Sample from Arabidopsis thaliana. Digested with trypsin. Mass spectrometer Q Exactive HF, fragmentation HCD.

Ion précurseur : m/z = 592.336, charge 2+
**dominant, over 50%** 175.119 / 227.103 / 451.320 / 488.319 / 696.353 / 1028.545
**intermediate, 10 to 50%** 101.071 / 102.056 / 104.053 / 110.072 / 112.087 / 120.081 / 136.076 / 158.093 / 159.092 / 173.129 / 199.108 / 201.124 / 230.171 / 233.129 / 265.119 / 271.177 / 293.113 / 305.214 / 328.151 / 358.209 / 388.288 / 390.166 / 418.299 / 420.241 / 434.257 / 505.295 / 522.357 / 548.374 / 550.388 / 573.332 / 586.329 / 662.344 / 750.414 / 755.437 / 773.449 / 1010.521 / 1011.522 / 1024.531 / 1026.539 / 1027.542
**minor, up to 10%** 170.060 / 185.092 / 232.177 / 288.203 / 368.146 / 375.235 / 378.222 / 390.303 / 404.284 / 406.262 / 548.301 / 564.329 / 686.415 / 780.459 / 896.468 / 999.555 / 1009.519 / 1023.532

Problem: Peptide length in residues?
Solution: Residue count: 7.

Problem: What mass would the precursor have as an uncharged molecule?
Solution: M = (m/z − 1.00728) × 2 = 1182.657 Da.

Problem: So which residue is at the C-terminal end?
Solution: R, arginine.

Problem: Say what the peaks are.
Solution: 175.119 is y1 | 288.203 is y2 | 375.235 is y3 | 488.319 is y4 | 750.414 is y6 | 434.257 is b1 | 696.353 is b3 | 896.468 is b5 | 158.093 is y1-NH3 | 271.177 is y2-NH3 | 358.209 is y3-NH3 | 406.262 is a1 | 102.056 is imm. E | 112.087 is imm. R-NH3 | 120.081 is imm. F | 305.214 is tag ion

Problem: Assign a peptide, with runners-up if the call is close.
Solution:
#1 (tmtpro)-EFDISLR - confident, 98%

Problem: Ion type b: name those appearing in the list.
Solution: b1, b3 and b5.